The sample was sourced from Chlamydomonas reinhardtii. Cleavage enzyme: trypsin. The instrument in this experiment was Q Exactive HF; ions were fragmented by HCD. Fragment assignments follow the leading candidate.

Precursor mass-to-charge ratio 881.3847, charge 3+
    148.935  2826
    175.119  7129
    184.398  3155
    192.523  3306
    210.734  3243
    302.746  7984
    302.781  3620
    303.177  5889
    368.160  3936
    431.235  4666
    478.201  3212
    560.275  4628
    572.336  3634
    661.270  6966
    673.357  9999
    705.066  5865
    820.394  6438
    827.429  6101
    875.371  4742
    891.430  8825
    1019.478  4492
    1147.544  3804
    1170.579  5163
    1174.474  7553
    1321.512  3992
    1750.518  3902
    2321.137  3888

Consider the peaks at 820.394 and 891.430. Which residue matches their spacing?
Measured gap 71.036 versus residue mass 71.037: a match to alanine (A).

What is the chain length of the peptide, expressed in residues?
It has 24 residues.

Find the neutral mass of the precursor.
(m/z − 1.00728) × 3 = 2641.132 Da.

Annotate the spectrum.
175.119 [y1 +R]; 303.177 [y2 +Q]; 431.235 [y3 +Q]; 560.275 [y4 +E]; 673.357 [y5 +L]; 820.394 [y6 +M[+15.9949]]; 891.430 [y7 +A]; 1019.478 [y8 +Q]; 1147.544 [y9 +Q]; 368.160 [b3 +[-17.0265]-QQQ]; 875.371 [b8]; 1321.512 [b13]; 661.270 [b13 2+]; 827.429 [y7-CH4SO]; 1170.579 [y10-CH4SO]; 478.201 [b4-H2O]

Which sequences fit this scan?
1. [-17.0265]-QQQQQHGGAGGNM[+15.9949]SSQQAM[+15.9949]LEQQR (confidence 0.99)

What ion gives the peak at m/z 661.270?
m/z 661.270 is due to b13 2+, that is, the first 13 residues (QQQQQHGGAGGNM), charge 2+.

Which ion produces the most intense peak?
m/z 673.357: y5, the last 5 residues (LEQQR), charge 1+.

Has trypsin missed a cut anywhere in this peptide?
Zero missed sites.

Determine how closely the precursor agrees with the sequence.
Theory gives m/z 881.3859; the error is then -1.3 ppm.